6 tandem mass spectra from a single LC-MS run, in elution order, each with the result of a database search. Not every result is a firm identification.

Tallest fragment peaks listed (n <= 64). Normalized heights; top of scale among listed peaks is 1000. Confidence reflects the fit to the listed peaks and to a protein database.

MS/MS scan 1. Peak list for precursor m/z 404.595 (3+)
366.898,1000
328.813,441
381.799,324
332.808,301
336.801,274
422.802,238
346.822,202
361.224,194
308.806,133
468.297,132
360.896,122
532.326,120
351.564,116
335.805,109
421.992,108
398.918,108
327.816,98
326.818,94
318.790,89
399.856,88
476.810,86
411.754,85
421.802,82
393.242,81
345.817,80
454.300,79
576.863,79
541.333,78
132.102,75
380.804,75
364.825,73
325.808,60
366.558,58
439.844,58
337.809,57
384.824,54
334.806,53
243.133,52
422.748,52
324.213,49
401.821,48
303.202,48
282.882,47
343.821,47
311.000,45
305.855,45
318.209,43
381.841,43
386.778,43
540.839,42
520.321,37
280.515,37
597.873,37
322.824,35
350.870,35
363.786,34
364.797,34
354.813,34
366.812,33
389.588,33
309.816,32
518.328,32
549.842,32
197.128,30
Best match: RRKLRELQL 45%; RRKIRELQL 45%; other 10%
Leucine and isoleucine cannot be told apart here.
Assigned peaks (best match): y1 (132.102) | y2-NH3 (243.133) | prec-NH3+++ (398.918) | b6-NH3++ (411.754) | b7-NH3++ (468.297) | b7++ (476.810) | b8-NH3++ (532.326) | b8++ (540.839)

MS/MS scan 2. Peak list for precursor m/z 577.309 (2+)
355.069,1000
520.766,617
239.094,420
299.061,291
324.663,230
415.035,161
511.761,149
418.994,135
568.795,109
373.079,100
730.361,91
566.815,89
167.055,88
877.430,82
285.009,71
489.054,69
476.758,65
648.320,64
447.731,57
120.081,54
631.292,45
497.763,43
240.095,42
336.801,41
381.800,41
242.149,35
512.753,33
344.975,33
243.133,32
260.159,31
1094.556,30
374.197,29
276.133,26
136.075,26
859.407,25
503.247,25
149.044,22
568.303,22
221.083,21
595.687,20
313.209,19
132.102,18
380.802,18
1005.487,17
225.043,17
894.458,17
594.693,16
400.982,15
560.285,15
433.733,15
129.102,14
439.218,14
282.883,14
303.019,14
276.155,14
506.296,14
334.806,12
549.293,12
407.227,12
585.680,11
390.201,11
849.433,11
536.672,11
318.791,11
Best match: RRYGDVFQI 99%
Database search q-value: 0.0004
Assigned peaks: immonium F (120.081) | y1 (132.102) | immonium Y (136.075) | y2-H2O (242.149) | y2-NH3 (243.133) | y2 (260.159) | b2 (313.209) | b5++ (324.663) | b6++ (374.197) | y3-NH3 (390.201) | y3 (407.227) | b7-NH3++ (439.218) | b7++ (447.731) | b8-NH3++ (503.247) | y4 (506.296) | b8++ (511.761) | prec-H2O++ (568.303) | prec-NH3++ (568.795) | b5-NH3 (631.292) | b5 (648.320) | b6-NH3 (730.361) | b7-NH3 (877.430) | b7 (894.458) | b8-NH3 (1005.487)

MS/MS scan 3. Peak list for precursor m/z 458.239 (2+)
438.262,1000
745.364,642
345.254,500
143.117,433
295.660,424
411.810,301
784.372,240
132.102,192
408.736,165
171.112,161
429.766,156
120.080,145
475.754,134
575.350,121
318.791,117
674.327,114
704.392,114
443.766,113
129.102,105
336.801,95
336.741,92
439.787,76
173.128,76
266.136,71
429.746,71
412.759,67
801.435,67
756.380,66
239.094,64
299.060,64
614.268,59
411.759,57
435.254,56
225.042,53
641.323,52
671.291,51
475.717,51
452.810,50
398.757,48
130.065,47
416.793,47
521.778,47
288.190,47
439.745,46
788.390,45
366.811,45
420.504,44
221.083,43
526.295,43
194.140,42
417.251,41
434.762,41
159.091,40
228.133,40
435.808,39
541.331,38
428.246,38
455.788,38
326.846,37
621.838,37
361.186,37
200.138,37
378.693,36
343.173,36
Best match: GLADRCPAL 90%
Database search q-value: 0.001
Assigned peaks: y1 (132.102) | a2 (143.117) | b2 (171.112) | int. ADR (343.173) | y6 (674.327) | y7 (745.364) | a8 (756.380) | b8 (784.372)

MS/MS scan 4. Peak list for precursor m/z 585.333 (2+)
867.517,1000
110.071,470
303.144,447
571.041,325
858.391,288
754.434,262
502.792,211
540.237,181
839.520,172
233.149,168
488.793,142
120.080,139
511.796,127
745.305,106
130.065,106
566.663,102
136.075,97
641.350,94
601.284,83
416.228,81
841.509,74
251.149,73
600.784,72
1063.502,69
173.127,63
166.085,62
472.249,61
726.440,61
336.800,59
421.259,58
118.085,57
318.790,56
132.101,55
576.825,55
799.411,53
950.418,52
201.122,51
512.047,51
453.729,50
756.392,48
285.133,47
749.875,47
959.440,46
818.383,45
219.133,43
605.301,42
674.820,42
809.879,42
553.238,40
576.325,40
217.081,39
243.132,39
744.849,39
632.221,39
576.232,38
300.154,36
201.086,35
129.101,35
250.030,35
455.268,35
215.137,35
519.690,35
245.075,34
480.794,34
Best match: ARLNWILHF 99%
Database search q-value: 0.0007
Assigned peaks: immonium H (110.071) | immonium F (120.080) | y1 (166.085) | b4-H2O++ (219.133) | int. LH (251.149) | y2-H2O (285.133) | y2 (303.144) | y3 (416.228) | b4 (455.268) | b8++ (502.792) | prec-H2O++ (576.325) | prec-H2O++ iso1 (576.825) | b5 (641.350) | a6 (726.440) | b6 (754.434) | a7 (839.520) | b7 (867.517)

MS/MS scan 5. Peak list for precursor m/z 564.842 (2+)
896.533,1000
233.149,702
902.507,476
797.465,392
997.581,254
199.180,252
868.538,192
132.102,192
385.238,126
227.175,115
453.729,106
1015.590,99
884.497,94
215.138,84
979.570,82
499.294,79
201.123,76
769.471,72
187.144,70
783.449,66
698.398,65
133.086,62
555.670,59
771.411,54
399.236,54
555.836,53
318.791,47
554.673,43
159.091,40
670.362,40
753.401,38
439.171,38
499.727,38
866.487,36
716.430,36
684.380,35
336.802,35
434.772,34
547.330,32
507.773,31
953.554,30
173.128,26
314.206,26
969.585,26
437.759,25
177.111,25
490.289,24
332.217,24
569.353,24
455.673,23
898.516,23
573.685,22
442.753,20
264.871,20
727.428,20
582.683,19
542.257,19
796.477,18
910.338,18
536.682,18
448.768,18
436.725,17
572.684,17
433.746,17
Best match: ILWREVVTL 99%
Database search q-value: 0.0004
Assigned peaks: y1 (132.102) | immonium W (159.091) | int. VT-CO (173.128) | a2 (199.180) | int. VT (201.123) | y2-H2O (215.138) | b2 (227.175) | y2 (233.149) | y3-H2O (314.206) | y3 (332.217) | b6++ (399.236) | y7-H2O++ (442.753) | b7++ (448.768) | b8-H2O++ (490.289) | b8++ (499.294) | prec-H2O++ (555.836) | b4 (569.353) | b5 (698.398) | y6 (716.430) | a6 (769.471) | b6 (797.465) | a7 (868.538) | y7-H2O (884.497) | b7 (896.533) | y7 (902.507) | a8 (969.585) | b8-H2O (979.570) | b8 (997.581) | y8 (1015.590)

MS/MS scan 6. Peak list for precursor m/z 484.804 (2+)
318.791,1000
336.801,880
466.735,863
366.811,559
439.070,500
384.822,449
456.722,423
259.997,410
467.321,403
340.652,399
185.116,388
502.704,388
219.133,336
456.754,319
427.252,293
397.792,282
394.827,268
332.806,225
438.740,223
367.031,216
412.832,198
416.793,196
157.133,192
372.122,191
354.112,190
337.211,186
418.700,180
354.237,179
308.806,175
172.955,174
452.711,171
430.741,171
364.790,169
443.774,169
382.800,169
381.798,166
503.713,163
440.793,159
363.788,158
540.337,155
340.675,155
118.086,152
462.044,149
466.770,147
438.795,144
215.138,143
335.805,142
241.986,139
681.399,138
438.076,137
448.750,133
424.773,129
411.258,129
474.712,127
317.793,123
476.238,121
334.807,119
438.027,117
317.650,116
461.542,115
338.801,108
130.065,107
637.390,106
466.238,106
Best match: ALLEIPLTV 70%; DLVVLPLSI 20%
More than one sequence is compatible with the scan.
Assigned peaks (best match): y1 (118.086) | a2 (157.133) | y2 (219.133) | y4-H2O (411.258) | b4 (427.252) | b5 (540.337) | b6 (637.390)

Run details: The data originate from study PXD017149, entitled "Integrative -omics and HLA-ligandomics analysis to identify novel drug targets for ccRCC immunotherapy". The sample is from Homo sapiens. Was there a digestion step? No, the peptides were measured without protease treatment. Instrument: LTQ Orbitrap; fragmentation: HCD.